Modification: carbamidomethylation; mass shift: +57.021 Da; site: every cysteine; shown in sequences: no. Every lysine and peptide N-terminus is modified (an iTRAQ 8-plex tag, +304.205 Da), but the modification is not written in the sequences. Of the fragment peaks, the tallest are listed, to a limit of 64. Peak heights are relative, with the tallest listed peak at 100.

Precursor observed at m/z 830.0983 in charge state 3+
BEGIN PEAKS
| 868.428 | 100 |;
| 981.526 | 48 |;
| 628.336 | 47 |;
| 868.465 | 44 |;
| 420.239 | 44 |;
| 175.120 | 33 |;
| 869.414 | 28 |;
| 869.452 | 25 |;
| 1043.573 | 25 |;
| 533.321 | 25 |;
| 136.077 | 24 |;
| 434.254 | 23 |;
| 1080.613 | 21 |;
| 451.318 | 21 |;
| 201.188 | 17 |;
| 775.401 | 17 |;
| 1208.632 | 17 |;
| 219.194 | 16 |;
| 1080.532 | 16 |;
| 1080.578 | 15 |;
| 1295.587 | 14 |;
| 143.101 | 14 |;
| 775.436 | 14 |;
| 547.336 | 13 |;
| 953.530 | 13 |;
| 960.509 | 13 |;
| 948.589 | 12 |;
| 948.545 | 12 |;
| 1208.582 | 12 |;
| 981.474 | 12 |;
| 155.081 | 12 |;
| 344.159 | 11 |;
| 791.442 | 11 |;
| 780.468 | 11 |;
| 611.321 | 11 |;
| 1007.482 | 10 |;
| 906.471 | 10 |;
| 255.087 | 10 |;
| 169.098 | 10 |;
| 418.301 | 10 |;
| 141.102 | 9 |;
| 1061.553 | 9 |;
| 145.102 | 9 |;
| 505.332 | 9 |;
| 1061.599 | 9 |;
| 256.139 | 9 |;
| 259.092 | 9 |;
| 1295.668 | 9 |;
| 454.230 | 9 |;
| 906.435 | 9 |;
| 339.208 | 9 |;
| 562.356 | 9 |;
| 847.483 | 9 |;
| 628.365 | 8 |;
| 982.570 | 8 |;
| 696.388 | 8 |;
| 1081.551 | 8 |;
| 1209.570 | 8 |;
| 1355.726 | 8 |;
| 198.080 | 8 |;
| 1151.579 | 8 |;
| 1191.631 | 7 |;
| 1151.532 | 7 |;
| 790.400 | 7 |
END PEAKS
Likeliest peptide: DLYGN[Deamidated]IVLSGGSTMFPGIADR, confident, 98%
Modified residues: deamidation on N5; Elemental formula: C103[13C]7H174N27[15N]O35S; Calculated mass: 2487.2622 Da; Matched intensity: 44%; Bond coverage: 14 of 20; Measured neutral mass: 2487.273 Da; Order not shown by the fragments: G4-N5, G11-S12, P16-D20
Ion assignments: 136.077 (Imm-Y), 155.081 (internal PG), 175.120 (y(1)), 344.159 (y(3)-NH3), 420.239 (b(1)), 505.332 (a(2)), 533.321 (b(2)), 611.321 (y(6)-NH3), 628.336 (y(6)), 696.388 (b(3)), 775.401 (y(7)), 868.428 (b(5)), 906.435 (y(8)), 981.526 (b(6)), 1007.482 (y(9)), 1080.578 (b(7)), 1151.532 (y(11)), 1208.582 (y(12)), 1295.587 (y(13))

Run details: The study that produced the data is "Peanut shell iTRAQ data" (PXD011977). Material from Arachis hypogaea was analysed. Sample details: run type: fraction series; material: shell; extract: high-pH reversed-phase peptide fraction; itraq channels: mixed treatment conditions. Proteins were subjected to digestion with trypsin. Note that the instrument was TripleTOF 5600.